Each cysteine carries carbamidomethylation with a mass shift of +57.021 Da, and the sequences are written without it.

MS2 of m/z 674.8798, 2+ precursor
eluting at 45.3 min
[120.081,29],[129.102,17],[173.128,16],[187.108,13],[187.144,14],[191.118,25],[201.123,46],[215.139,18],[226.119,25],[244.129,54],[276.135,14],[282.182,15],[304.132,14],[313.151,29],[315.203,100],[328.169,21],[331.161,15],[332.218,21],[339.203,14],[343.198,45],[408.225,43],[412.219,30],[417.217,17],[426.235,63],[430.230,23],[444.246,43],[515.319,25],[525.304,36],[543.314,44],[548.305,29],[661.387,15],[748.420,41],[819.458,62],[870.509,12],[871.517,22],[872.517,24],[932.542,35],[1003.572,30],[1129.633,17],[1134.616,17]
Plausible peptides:
  LTMALASIGSSVAK (prob. 99%)
Chemical formula: C58H105N15O19S | Error: +1.4 ppm | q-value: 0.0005 | Peptide ends: one end was not made by the enzyme | Stretches of unproven order: L1-T2, G9-K14
Identified fragments: 819.458: y9, 201.123: y2-NH3, 343.198: ALAS internal, 748.420: y8, 932.542: y10, 1003.572: y11, 548.305: y6, 328.169: b3-H2O, 215.139: b2, 1134.616: y12, 129.102: y1-H2O, 417.217: b4, 331.161: GSSV internal, 661.387: y7, 187.144: a2, 304.132: TMA internal

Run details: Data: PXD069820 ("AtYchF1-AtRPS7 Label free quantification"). Species sampled: Arabidopsis thaliana. Experimental condition: material: whole seedlings; time: 11 days old. Enzyme: trypsin. Mass spectrometer: Orbitrap Fusion Lumos. Fragmentation method: HCD.